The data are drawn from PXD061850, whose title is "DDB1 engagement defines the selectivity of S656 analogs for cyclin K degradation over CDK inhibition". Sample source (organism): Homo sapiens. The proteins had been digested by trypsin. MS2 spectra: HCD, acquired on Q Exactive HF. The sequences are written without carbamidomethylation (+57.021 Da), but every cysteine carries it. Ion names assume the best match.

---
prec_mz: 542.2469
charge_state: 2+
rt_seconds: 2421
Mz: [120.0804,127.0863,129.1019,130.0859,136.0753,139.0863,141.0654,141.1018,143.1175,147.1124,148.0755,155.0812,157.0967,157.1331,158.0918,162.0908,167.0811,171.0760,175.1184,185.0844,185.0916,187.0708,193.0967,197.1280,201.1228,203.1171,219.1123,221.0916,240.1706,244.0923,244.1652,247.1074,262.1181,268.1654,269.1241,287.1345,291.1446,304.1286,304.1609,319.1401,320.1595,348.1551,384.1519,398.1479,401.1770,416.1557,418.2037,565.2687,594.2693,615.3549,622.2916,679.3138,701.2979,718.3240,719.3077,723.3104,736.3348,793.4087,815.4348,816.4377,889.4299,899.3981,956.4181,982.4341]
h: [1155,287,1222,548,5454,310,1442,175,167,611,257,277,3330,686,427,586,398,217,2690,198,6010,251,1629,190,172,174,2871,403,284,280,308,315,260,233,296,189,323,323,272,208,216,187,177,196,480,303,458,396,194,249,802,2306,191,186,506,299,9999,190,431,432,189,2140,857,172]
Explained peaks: 175.1184 (y_1 +R), 304.1609 (y_2 +E), 418.2037 (y_3 +N), 565.2687 (y_4 +F), 622.2916 (y_5 +G), 679.3138 (y_6 +G), 736.3348 (y_7 +G), 899.3981 (y_8 +Y), 956.4181 (y_9 +G), 185.0916 (b_2 +(+26)-TG), 348.1551 (b_3 +Y), 158.0918 (y_1-NH3), 287.1345 (y_2-NH3), 401.1770 (y_3-NH3), 718.3240 (y_7-H2O), 719.3077 (y_7-NH3), 167.0811 (b_2-H2O), 157.0967 (a_2), 320.1595 (a_3), 193.0967 (int(GY-CO)), 221.0916 (int(GY)), 244.0923 (int(NE)), 262.1181 (int(FN)), 319.1401 (int(GFN)), 120.0804 (Imm-F), 136.0753 (Imm-Y)
Leading candidate: (+26)-TGYGGGFNER
P(correct): 0.85
Explained intensity: 72% | Bond coverage: 9 of 9 | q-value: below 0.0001 | Organism: Homo sapiens | Measured neutral mass: 1082.479 Da | Order not fixed by the main ion series: none